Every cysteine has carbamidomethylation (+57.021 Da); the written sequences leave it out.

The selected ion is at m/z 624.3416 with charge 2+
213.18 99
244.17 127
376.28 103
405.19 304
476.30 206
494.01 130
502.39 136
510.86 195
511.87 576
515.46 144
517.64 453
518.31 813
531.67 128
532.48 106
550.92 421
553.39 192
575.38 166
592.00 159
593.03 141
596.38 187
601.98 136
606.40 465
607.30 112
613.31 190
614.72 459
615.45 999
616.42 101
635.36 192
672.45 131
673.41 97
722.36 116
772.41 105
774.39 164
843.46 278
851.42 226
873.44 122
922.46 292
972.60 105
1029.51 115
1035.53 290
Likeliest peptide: LVLAEM[+15.9949]VATER
Confidence: high
Theoretical neutral mass: 1246.6591 Da; Precursor mass error: +7.6 ppm; Matched intensity: 42%; Peptide ends: one end was not made by the enzyme
Explained peaks: 213.18 is b2, 405.19 is y3, 476.30 is y4, 518.31 is y9 2+, 575.38 is y5, 615.45 is precursor-H2O 2+, 673.41 is b6, 722.36 is y6, 772.41 is b7, 843.46 is b8, 851.42 is y7, 922.46 is y8, 1035.53 is y9

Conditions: Experimental condition: run type: standard; material: synthetic tryptic peptide pool. Data were collected with CID fragmentation on Orbitrap Fusion ETD. MS2 resolution: low (0.5 m/z tolerance). Source: synthetic peptides.